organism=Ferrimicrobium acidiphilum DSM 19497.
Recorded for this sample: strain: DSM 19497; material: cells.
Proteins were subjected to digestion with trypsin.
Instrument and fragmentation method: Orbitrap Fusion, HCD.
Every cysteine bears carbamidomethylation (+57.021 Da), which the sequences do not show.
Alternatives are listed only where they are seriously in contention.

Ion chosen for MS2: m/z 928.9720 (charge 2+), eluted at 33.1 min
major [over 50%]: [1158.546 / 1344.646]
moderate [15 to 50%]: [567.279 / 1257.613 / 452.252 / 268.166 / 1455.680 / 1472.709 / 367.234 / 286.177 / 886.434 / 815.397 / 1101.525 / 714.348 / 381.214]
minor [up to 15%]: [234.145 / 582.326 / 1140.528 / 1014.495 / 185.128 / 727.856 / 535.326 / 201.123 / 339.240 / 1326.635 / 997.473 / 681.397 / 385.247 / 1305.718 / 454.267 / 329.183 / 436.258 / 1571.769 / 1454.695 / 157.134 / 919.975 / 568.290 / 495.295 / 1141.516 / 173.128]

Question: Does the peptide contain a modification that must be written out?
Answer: Yes. The peptide carries the following: deamidation on N14.

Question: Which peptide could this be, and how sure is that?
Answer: ALTVQSVGSQATFN[Deamidated]AFSK
Reliability: very high, 99%
Alternatives: none

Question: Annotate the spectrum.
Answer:
157.134: a2
173.128: internal TV-28
185.128: b2
201.123: internal TV
234.145: y2
268.166: b3-18
286.177: b3
329.183: internal TVQ
367.234: b4-18
381.214: y3
385.247: b4
452.252: y4
495.295: b5-18
567.279: y5
582.326: b6-18
681.397: b7-18
714.348: y6
727.856: y14-18(2+)
815.397: y7
886.434: y8
919.975: parent-18(2+)
997.473: y9-17
1014.495: y9
1101.525: y10
1140.528: y11-18
1141.516: y11-17
1158.546: y11
1257.613: y12
1326.635: y13-18
1344.646: y13
1454.695: y14-18
1455.680: y14-17
1472.709: y14
1571.769: y15

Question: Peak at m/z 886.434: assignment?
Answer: The m/z 886.434 peak is y8, meaning the last 8 residues (ATFNAFSK), charge 1+.

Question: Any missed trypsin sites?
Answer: Missed cleavages: none.